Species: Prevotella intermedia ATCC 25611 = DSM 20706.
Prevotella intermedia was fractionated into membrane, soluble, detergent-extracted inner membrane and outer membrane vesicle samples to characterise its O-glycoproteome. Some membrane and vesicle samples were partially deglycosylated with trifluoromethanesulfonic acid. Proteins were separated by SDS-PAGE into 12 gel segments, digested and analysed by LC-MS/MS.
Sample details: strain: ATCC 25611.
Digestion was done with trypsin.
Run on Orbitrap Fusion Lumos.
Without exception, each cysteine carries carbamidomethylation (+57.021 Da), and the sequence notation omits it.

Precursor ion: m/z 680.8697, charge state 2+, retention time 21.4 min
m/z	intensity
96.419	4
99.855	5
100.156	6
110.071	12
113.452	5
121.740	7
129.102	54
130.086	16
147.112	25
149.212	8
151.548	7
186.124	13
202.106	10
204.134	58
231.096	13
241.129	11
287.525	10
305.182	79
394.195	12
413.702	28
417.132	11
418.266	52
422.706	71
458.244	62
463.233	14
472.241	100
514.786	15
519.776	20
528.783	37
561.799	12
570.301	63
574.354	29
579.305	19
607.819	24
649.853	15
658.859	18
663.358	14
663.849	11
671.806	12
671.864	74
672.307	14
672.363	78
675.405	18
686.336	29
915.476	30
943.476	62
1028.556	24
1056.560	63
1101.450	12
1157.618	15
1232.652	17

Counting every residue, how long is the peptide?
12 residues.

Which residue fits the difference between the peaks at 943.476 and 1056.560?
With a residue mass of 113.084, leucine or isoleucine (L/I) matches the gap of 113.084.

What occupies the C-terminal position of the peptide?
Lysine (K).

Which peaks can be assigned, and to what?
{"110.07": "imm(H)", "129.10": "y1-18", "130.09": "y1-17", "147.11": "y1", "186.12": "y2-18", "204.13": "y2", "241.13": "b2-17", "305.18": "y3", "394.20": "b6(2+)", "413.70": "b7-18(2+)", "418.27": "y4", "422.71": "b7(2+)", "463.23": "b8-18(2+)", "472.24": "b8(2+)", "519.78": "b9-18(2+)", "528.78": "b9(2+)", "570.30": "b10-18(2+)", "574.35": "y6", "579.31": "b10(2+)", "607.82": "b11(2+)", "671.86": "precursor-18(2+)", "672.36": "precursor-17(2+)", "675.41": "y7", "686.34": "b5", "915.48": "a8", "943.48": "b8", "1056.56": "b9", "1157.62": "b10"}

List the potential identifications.
TRQYHTGVLTGK (99%)